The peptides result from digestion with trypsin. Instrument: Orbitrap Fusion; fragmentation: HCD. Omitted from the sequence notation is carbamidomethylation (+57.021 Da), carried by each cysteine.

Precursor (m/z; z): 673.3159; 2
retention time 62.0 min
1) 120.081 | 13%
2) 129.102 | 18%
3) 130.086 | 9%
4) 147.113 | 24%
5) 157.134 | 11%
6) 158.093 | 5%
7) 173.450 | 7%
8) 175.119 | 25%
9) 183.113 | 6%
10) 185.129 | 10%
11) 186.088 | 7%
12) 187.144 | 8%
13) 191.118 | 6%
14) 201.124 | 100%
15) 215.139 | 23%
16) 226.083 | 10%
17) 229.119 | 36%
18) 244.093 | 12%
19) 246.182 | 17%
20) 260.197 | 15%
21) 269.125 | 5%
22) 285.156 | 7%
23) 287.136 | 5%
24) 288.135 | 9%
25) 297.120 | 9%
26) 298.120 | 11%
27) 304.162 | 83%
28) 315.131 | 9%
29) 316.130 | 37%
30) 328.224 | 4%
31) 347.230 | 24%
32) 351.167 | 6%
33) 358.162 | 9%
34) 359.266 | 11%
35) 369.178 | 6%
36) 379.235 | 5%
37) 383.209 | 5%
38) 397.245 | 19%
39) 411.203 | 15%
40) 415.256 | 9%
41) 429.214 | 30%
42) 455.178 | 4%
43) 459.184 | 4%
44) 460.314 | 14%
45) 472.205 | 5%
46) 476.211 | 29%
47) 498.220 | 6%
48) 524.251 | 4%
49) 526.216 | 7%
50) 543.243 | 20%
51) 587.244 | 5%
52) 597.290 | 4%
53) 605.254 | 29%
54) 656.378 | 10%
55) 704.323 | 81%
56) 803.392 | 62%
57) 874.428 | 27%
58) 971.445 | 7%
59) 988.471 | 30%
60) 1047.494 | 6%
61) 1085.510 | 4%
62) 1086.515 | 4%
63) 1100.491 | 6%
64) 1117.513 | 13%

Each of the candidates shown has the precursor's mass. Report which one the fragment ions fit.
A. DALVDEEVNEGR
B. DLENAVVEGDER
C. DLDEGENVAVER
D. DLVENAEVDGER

Option B, DLENAVVEGDER. Counting the matched b and y ions gives 1 for A, 13 for B, 4 for C and 6 for D.

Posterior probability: 99%
Peak labels: 158.093 is y1-17, 175.119 is y1, 186.088 is NA internal, 201.124 is a2, 226.083 is EN-18 internal, 229.119 is b2, 244.093 is EN internal, 285.156 is NAV internal, 287.136 is y2-17, 297.120 is ENA-18 internal, 304.162 is y2, 315.131 is ENA internal, 358.162 is b3, 455.178 is b4-17, 459.184 is y4-17, 472.205 is b4, 476.211 is y4, 526.216 is b5-17, 543.243 is b5, 587.244 is y5-18, 605.254 is y5, 704.323 is y6, 803.392 is y7, 874.428 is y8, 971.445 is y9-17, 988.471 is y9, 1100.491 is y10-17, 1117.513 is y10